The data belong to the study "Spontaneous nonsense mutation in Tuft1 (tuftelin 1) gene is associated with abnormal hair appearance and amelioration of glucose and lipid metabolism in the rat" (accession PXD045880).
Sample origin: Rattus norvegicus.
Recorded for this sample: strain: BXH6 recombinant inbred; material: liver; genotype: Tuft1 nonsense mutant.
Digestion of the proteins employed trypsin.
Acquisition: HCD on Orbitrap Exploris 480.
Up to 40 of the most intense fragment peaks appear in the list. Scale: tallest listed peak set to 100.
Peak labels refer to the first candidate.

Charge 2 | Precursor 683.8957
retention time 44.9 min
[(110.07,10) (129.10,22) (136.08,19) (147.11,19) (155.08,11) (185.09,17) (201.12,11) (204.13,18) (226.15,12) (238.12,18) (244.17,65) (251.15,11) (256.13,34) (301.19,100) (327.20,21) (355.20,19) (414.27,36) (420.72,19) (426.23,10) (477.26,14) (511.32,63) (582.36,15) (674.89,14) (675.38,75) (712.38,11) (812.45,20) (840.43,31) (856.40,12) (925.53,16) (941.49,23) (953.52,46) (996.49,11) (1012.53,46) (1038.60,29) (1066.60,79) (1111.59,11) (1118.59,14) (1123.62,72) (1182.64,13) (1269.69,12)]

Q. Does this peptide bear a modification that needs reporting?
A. Negative.

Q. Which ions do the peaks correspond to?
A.
- y1, 147.11
- y2, 244.17
- y3, 301.19
- y4, 414.27
- b7, 840.43
- b7(2+), 420.72
- b8, 953.52
- b8(2+), 477.26
- b9, 1066.60
- b10, 1123.62
- y1-H2O, 129.10
- y2-H2O, 226.15
- a8, 925.53
- a9, 1038.60
- parent-H2O(2+), 674.89
- parent-NH3(2+), 675.38
- int(GP), 155.08

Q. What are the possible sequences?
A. RAQELNQLLGPK
ID confidence: very high, 99%
Other possibilities: -

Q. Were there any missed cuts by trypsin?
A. The missed-cleavage count is 1, with no cut after R1.